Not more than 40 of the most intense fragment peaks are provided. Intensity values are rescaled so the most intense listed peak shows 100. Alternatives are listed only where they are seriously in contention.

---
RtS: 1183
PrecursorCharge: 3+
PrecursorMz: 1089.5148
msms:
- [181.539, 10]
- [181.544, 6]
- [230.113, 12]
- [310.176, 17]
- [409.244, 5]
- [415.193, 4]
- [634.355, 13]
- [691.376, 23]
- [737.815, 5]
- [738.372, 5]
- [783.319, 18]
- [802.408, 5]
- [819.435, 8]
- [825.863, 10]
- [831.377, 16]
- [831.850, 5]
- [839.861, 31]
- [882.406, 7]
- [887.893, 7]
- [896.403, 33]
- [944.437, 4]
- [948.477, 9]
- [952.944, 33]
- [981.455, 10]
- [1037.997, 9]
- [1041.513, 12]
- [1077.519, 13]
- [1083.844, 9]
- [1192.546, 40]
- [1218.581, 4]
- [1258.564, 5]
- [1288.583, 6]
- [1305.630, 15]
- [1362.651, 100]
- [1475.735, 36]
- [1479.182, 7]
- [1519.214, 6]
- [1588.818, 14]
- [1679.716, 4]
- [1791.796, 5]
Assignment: TQNAEMRPLGC(+57.02)C(+57.02)M(+15.99)ILIGIDEEQGPQVYK (99%)
Mods: carbamidomethylation on C11, carbamidomethylation on C12 and oxidation on M13
Calculated monoisotopic mass: 3265.5240 Da
Backbone bonds with an ion: 18 of 27
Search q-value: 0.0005
Protein: Proteasome subunit alpha type-6 (PSMA6, P60900)
Position in protein: 126-153
Species: Homo sapiens
Neutral mass: 3265.523 Da
Order taken from the database: T1-Q2, N3-A4, E5-R7, P8-L9, G10-C11, C12-M13, P24-Q25, Y27-K28
Ion assignments: {"1362.651": "y12", "1192.546": "y10", "1475.735": "y13", "896.403": "b15²⁺", "952.944": "b16²⁺", "839.861": "b14²⁺", "691.376": "y6", "783.319": "b13²⁺", "310.176": "y2", "831.377": "b7", "1305.630": "y11", "1588.818": "y14", "1077.519": "y9", "634.355": "y5", "1041.513": "b9", "230.113": "b2", "981.455": "b17²⁺", "1037.997": "b18²⁺", "948.477": "y8", "1083.844": "prec-NH3³⁺", "819.435": "y7", "1479.182": "b26²⁺", "887.893": "b15-NH3²⁺", "1519.214": "y26²⁺", "1288.583": "b22²⁺", "738.372": "y13²⁺", "1791.796": "b15", "1258.564": "b11", "802.408": "y7-NH3", "409.244": "y3", "944.437": "b16-NH3²⁺", "1218.581": "y21²⁺", "415.193": "b4"}

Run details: The sample under study is from Homo sapiens. Sample conditions: treatment: in situ SDA crosslinking with UV; fraction: SEC fraction 5. The digestion used trypsin. MS used: Orbitrap Eclipse.